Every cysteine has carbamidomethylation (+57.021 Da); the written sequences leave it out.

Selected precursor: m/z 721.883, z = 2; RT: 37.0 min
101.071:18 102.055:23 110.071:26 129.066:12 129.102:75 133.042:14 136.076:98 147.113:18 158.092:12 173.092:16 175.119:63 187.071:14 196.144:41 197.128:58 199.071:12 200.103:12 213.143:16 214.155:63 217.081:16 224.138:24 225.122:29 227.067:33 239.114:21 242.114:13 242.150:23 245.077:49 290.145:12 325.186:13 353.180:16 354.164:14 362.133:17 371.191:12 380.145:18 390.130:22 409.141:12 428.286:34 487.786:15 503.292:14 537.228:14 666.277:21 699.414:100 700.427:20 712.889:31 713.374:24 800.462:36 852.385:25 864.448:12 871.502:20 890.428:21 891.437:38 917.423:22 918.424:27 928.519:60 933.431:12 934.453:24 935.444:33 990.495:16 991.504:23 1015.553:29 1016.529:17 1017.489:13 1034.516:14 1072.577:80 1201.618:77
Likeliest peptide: QLEGSGATPVQVTR (confidence 0.99)
Mods: none | Elemental formula: C60H103N19O22 | Backbone bonds with an ion: 9 of 13 | From protein: Nucleoprotein TPR/MLP1-2 domain-containing protein (DPMN_082895, A0A9D4BAK3) | Species: Dreissena polymorpha
Peak identities: [(175.119, "y1"), (503.292, "y4"), (699.414, "y6"), (800.462, "y7"), (871.502, "y8"), (928.519, "y9"), (1015.553, "y10"), (1072.577, "y11"), (1201.618, "y12"), (242.150, "b2"), (371.191, "b3"), (158.092, "y1-NH3"), (224.138, "b2-H2O"), (225.122, "b2-NH3"), (353.180, "b3-H2O"), (354.164, "b3-NH3"), (101.071, "a1"), (214.155, "a2"), (713.374, "precursor-NH3++"), (129.066, "int(GA)"), (173.092, "int(AT)"), (187.071, "int(EG)"), (197.128, "int(PV)"), (325.186, "int(PVQ)"), (102.055, "immonium E")]

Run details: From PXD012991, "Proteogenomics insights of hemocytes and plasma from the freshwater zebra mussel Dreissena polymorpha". The biological material was derived from Dreissena polymorpha. The sample was digested using trypsin. Which instrument? Q Exactive.